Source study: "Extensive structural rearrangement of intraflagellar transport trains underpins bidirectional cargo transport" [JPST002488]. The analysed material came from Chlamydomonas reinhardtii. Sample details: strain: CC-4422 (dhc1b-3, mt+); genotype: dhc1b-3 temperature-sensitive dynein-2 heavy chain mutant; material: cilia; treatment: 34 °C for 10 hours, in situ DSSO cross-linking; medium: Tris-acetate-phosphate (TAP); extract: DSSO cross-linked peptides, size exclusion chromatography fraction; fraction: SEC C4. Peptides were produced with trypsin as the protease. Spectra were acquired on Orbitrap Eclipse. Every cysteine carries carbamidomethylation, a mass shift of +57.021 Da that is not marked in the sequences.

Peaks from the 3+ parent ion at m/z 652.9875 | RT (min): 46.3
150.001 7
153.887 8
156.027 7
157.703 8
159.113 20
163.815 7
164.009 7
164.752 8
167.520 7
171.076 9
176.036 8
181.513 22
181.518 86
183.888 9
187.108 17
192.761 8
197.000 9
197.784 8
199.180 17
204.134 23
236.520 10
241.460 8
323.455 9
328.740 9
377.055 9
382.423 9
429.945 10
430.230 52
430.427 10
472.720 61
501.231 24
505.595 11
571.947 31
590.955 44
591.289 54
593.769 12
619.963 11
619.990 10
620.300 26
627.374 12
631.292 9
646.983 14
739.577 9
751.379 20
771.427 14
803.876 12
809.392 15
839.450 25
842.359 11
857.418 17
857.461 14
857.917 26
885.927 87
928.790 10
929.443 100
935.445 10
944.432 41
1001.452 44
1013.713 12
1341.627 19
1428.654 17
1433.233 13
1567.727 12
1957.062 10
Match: VSGPDCWRVELVEPEGK
Probability: 90%
Modifications: only the fixed ones
Calculated monoisotopic mass: 1955.9411 Da
Error: -0.2 ppm
Matched intensity: 42%
Bonds covered: 7 of 16
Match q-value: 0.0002
Species: Chlamydomonas reinhardtii
Neutral mass: 1955.941 Da
Stretches of unproven order: P4-D5, C6-E10, L11-E13, P14-E15, G16-K17
Annotated peaks:
| m/z | ion |
|---|---|
| 204.13 | y2+ |
| 430.23 | y4+ |
| 771.43 | y7+ |
| 751.38 | y12++ |
| 857.42 | y14++ |
| 571.95 | y14+++ |
| 885.93 | y15++ |
| 590.96 | y15+++ |
| 929.44 | y16++ |
| 619.96 | y16+++ |
| 187.11 | b2+ |
| 593.77 | b10++ |
| 159.11 | a2+ |
| 646.98 | precursor-H2O+++ |
| 591.29 | y15+++ 13C |
| 857.92 | y14++ 13C |
Apparently also in the isolation window: LIESLAETVGPDDENVQK (3+, m/z 653.00): b6+ 627.37, b8+ 857.46, y8+ 944.43, y9+ 1001.45